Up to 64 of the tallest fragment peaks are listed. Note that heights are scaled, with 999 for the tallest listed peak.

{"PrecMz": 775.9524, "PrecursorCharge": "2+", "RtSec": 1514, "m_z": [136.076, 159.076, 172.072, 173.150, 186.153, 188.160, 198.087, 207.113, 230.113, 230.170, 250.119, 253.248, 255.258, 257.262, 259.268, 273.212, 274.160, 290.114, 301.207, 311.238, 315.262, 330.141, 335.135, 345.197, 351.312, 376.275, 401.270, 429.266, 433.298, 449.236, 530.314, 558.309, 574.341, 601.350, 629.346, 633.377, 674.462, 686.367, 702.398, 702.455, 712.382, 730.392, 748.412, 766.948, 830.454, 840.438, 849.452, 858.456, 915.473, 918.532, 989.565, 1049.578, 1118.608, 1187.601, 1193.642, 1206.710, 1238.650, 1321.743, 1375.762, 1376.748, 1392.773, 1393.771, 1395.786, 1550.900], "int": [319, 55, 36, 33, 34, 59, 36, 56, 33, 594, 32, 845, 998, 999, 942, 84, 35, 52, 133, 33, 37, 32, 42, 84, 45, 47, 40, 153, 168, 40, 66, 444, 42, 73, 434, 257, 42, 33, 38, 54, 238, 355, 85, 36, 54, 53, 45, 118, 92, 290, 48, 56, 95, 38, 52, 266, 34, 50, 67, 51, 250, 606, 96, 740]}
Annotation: y1 +K[+229.1629] 376.275, y2 +G 433.298, y4 +AE 633.377, y6 +TD 849.452, y7 +K[+229.1629] 1206.710, b1 +[+229.1629]-D 345.197, b2 +K[+229.1629] 702.455, b4 +TD 918.532, b5 +A 989.565, b6 +E 1118.608, y5-H2O 730.392, a2 674.462, prec-H2O(2+) 766.948, prec 1550.900, whole tag 230.170
Candidate sequences: {"[+229.1629]-DK[+229.1629]TDAEGK[+229.1629]": "99%"}
Formula: C58[13C]12H118N13[15N]3O22
Calculated mass: 1549.8920 Da
Intensity explained: 27%
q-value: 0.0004
Observed mass: 1549.890 Da
Residues the ladder does not order: T3-D4

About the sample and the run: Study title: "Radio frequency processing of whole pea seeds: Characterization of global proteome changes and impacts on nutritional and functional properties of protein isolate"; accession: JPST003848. The sample was sourced from Lathyrus oleraceus subsp. oleraceus. Sample details: material: seed protein isolate. The digest was prepared with trypsin. Data acquired on Q Exactive.